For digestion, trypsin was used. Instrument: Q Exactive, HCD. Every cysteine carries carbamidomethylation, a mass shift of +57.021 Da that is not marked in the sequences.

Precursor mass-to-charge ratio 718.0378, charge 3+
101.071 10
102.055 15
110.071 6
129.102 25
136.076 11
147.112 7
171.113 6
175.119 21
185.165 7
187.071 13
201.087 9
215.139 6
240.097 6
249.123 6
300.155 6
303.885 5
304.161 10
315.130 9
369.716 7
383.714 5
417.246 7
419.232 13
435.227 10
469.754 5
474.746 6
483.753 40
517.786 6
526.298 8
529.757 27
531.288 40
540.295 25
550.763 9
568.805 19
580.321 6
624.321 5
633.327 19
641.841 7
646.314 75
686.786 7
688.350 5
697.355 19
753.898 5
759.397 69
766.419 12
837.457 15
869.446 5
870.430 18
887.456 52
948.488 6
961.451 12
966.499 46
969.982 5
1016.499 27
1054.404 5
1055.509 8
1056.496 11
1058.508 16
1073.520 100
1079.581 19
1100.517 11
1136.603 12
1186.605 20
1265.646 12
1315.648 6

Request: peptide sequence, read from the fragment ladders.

A precursor at m/z 718.0378 with charge 3+ means a neutral mass of 2151.092 Da.

Start at 19.018 (water plus a proton) and follow the y series from the C-terminus:
y1 175.119: +156.101 = R
y2 304.161: +129.042 = a mass that would fit E
y3 417.246: +113.085 = L/I
y4 531.288: +114.042 = N
y5 646.314: +115.026 = D
y6 759.397: +113.083 = L/I
y7 887.456: +128.059 = Q
y8 1016.499: +129.043 = E
y9 1073.520: +57.021 = G
y10 1186.605: +113.085 = L/I
y11 1315.648: +129.043 = E
Last y ion to MH+: 836.45 = a gap, not read here

Take a proton (1.007) as the start and read the b series from the N-terminus:
b(n) 580.321: +579.314 = a gap, not read here
b(n) 766.419: +186.098 = a gap, perhaps W, or S + V
b(n) 837.457: +71.038 = A
b(n) 966.499: +129.042 = E
b(n) 1079.581: +113.082 = L/I
b(n) 1136.603: +57.022 = G
b(n) 1265.646: +129.043 = E

Reading, N- to C-terminus: [579.314 Da][186.098 Da]AELGEQLDNL[129.042 Da]R (unresolved stretches are given as masses). Leu and Ile weigh the same, so both are written L.

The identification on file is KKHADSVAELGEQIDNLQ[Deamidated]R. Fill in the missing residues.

KKHAD accounts for the 579.314 gap (calc. 579.313).
SV accounts for the 186.098 gap (calc. 186.100).
Q[Deamidated] accounts for the 129.042 gap (calc. 129.043).
The peptide's calculated mass is 2151.092 Da.

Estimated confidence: confident, 98%
What each peak is: {"175.119": "y1 +R", "304.161": "y2 +Q[Deamidated]", "417.246": "y3 +L", "531.288": "y4 +N", "646.314": "y5 +D", "759.397": "y6 +I", "887.456": "y7 +Q", "1016.499": "y8 +E", "1073.520": "y9 +G", "1186.605": "y10 +L", "1315.648": "y11 +E", "129.102": "b2 2+ +KK", "580.321": "b5 +HAD", "766.419": "b7 +SV", "383.714": "b7 2+", "837.457": "b8 +A", "419.232": "b8 2+", "966.499": "b9 +E", "483.753": "b9 2+", "1079.581": "b10 +L", "540.295": "b10 2+", "1136.603": "b11 +G", "568.805": "b11 2+", "1265.646": "b12 +E", "633.327": "b12 2+", "697.355": "b13 2+ +Q", "753.898": "b14 2+ +I", "869.446": "y7-H2O", "870.430": "y7-NH3", "435.227": "y7-H2O 2+", "1055.509": "y9-H2O", "1056.496": "y9-NH3", "948.488": "b9-H2O", "474.746": "b9-H2O 2+", "624.321": "b12-H2O 2+", "688.350": "b13-H2O 2+", "171.113": "int VA", "187.071": "int AD", "201.087": "int AE", "300.155": "int VAE", "315.130": "int GEQ", "101.071": "immonium Q", "102.055": "immonium E", "110.071": "immonium H"}